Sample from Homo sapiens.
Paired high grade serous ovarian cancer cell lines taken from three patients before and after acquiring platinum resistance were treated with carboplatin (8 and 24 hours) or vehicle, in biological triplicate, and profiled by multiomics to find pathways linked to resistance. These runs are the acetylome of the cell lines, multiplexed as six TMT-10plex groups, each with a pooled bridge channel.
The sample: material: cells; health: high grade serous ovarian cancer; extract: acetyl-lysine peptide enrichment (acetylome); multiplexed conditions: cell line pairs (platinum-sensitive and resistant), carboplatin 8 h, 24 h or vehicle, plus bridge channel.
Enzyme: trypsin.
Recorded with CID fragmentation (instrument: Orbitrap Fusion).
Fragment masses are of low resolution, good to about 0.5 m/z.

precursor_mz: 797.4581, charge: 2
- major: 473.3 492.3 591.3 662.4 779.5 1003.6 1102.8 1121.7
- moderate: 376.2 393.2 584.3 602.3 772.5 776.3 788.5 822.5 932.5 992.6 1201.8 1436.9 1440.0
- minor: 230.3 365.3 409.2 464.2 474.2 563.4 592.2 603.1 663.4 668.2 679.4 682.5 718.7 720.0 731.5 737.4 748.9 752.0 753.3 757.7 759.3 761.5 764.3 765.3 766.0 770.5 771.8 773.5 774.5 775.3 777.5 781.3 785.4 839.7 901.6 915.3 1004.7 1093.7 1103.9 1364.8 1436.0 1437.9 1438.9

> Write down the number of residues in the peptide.
9 amino acid residues.

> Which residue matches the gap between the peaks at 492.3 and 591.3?
Measured gap 99.0 versus residue mass 99.1: a match to valine (V).

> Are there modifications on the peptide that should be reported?
Yes, it has a TMT 6/10/11-plex tag on the N-terminus, carbamidomethylation on C5, acetylation on K6 and a TMT 6/10/11-plex tag on K9.

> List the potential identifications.
[+229.1629]-YVVAC[+57.0215]K[+42.0106]EPK[+229.1629] [0.99]

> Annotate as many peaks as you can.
{"473.3": "y2", "1121.7": "b7", "591.3": "b3", "1003.6": "y6", "492.3": "b2", "1102.8": "y7", "662.4": "b4", "393.2": "b1", "932.5": "y5", "1201.8": "y8", "992.6": "b6", "788.5": "p-H2O^2", "772.5": "y4", "602.3": "y3", "584.3": "y3-H2O", "822.5": "b5", "376.2": "y1", "365.3": "a1", "1093.7": "a7", "1004.7": "y6 isotope", "603.1": "y3 isotope", "474.2": "y2 isotope", "592.2": "b3 isotope", "1103.9": "y7 isotope", "773.5": "y4 isotope", "563.4": "a3", "663.4": "b4 isotope"}

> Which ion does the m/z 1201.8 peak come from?
Peak at m/z 1201.8, assigned y8: the last 8 residues (VVACKEPK), charge 1+.

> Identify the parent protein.
SAGA-associated factor 29 (SGF29, Q96ES7), residues 283 to 291.

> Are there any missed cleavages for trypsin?
Zero missed sites.